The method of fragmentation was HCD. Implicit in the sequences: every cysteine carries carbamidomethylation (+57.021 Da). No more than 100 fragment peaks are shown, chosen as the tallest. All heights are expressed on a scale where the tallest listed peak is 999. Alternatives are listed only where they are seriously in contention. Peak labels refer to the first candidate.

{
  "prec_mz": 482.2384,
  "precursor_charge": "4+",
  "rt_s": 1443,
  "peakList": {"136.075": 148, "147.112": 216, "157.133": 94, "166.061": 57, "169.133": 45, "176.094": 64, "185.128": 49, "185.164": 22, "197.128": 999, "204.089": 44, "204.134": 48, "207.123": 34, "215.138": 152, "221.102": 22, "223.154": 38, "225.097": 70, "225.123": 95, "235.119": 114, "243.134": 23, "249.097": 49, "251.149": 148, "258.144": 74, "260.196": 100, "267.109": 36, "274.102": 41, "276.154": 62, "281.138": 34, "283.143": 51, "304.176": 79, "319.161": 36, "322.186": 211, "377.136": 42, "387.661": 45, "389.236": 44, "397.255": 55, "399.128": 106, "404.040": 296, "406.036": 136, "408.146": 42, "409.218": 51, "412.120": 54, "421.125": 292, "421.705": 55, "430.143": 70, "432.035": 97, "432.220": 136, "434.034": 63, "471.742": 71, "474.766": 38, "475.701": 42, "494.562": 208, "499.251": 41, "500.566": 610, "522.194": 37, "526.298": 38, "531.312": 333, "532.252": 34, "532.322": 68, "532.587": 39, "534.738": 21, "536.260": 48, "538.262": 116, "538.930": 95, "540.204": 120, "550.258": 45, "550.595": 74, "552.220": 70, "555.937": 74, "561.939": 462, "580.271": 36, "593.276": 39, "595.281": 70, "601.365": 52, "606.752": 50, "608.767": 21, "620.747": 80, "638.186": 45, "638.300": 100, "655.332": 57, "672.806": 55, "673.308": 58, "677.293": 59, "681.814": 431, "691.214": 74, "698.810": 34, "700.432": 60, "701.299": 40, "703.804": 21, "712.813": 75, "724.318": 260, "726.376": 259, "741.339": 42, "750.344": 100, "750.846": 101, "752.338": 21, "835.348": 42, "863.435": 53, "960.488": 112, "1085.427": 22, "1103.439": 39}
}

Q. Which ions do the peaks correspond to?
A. 147.112 y1 +K | 260.196 y2 +L | 397.255 y3 +H | 526.298 y4 +E | 655.332 y5 +E | 726.376 y6 +A | 863.435 y7 +H | 432.220 y7(2+) | 960.488 y8 +P | 638.300 y11(2+) +GEE | 681.814 y12(2+) +S | 750.344 y13(2+) +H | 500.566 y13(3+) | 538.262 y14(3+) +L | 561.939 y15(3+) +A | 421.705 y15(4+) | 243.134 b2 +EI | 532.252 b10(2+) | 471.742 y8-H2O(2+) | 536.260 y9-H2O(2+) | 672.806 y12-H2O(2+) | 673.308 y12-NH3(2+) | 741.339 y13-H2O(2+) | 225.123 b2-H2O | 215.138 a2 | 274.102 internal SGE | 322.186 internal ALH | 409.218 internal ALHS | 701.299 internal PHAEEH | 750.846 y13(2+) 13C

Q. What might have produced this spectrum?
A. EIALHSGEEPHAEEHLK (confidence 0.99)